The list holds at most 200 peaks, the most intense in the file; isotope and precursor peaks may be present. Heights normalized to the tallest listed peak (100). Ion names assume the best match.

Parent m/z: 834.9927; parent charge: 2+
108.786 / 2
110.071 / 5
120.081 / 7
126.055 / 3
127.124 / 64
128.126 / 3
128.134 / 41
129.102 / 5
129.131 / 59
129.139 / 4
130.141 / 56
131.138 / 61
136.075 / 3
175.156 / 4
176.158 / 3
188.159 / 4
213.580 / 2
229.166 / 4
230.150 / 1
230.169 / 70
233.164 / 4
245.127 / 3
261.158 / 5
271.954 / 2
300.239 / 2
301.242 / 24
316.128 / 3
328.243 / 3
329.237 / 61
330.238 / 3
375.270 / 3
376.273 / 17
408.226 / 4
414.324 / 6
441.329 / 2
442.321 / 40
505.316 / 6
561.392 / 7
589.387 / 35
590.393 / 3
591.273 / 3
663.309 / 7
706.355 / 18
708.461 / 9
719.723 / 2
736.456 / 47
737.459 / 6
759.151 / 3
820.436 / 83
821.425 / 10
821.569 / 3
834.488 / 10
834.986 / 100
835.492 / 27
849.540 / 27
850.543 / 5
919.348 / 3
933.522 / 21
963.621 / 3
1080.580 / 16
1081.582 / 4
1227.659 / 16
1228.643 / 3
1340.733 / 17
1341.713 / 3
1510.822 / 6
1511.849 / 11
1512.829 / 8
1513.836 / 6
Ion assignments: y1 376.27 | y2 505.32 | y4 820.44 | y5 933.52 | y6 1080.58 | y7 1227.66 | y8 1340.73 | b1 329.24 | b2 442.32 | b3 589.39 | b4 736.46 | b5 849.54 | y3-NH3 706.36 | a1 301.24 | a2 414.32 | a3 561.39 | a4 708.46 | precursor++ 834.99 | internal-IF-CO 233.16 | internal-IF 261.16 | internal-PW[+31.9898] 316.13 | internal-IFF 408.23 | imm(F) 120.08 | intact tag 230.17 | reporter ion 127.12 | reporter ion 128.13 | reporter ion 128.13 | reporter ion 129.13 | reporter ion 129.14 | reporter ion 130.14 | reporter ion 131.14 | b1 isotope 330.24 | b3 isotope 590.39 | b4 isotope 737.46 | precursor++ isotope 835.49 | b5 isotope 850.54 | y6 isotope 1081.58
Best candidate: [+229.1629]-VIFFLPW[+31.9898]EK[+229.1629], 0.90
Precursor error: +1.0 ppm | Bond coverage: 7 of 8 | Protein: Glycerol-3-phosphate dehydrogenase (GPD2, F1NCA2)

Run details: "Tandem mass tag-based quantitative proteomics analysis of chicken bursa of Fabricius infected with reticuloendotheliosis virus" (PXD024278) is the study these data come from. The sample under study is from Gallus gallus. Experimental condition: strain: specific-pathogen-free chicken; material: bursa of Fabricius; fraction: 8. Protease: trypsin. MS2 spectra: HCD, acquired on Q Exactive Plus.